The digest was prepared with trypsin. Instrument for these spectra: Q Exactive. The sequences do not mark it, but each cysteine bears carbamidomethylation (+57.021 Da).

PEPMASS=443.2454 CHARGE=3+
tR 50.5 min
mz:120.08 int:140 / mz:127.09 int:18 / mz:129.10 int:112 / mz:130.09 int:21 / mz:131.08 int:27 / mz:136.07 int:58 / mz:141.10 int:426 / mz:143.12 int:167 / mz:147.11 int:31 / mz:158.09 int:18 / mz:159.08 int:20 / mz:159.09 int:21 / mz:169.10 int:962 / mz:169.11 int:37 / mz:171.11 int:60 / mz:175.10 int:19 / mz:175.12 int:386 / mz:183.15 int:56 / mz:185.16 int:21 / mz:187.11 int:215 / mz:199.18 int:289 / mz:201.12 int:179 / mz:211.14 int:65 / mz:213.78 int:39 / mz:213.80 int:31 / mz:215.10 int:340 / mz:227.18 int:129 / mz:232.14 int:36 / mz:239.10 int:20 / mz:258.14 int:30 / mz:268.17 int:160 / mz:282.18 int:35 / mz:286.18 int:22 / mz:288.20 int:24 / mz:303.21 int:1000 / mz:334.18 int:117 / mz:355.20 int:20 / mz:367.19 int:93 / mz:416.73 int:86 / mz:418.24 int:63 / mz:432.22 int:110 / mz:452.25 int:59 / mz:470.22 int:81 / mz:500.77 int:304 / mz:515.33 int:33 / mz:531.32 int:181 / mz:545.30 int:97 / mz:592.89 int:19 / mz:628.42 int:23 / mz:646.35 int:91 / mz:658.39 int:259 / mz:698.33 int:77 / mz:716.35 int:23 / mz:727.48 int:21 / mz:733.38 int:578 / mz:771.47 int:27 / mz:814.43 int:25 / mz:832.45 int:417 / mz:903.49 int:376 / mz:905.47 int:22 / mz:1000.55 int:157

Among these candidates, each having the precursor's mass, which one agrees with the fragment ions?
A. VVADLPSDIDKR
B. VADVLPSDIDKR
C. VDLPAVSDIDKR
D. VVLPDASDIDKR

C. Ion types: b and y; matched: 7 for A, 8 for B, 14 for C and 7 for D.

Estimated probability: 0.99
Ion assignments: 141.10 [int(PA-CO)], 143.12 [int(AV-CO)], 158.09 [y1-NH3], 169.10 [int(PA)], 171.11 [int(AV)], 175.12 [y1], 183.15 [int(LP-CO)], 187.11 [a2], 211.14 [int(LP)], 215.10 [b2], 258.14 [int(AVS)], 268.17 [int(PAV)], 282.18 [int(LPA)], 286.18 [y2-NH3], 303.21 [y2], 334.18 [y9 3+], 355.20 [int(PAVS)], 367.19 [y6 2+], 416.73 [y7 2+], 418.24 [y3], 452.25 [y8 2+], 470.22 [int(PAVSD)], 500.77 [y9 2+], 531.32 [y4], 646.35 [y5], 716.35 [y6-NH3], 733.38 [y6], 832.45 [y7], 903.49 [y8], 1000.55 [y9]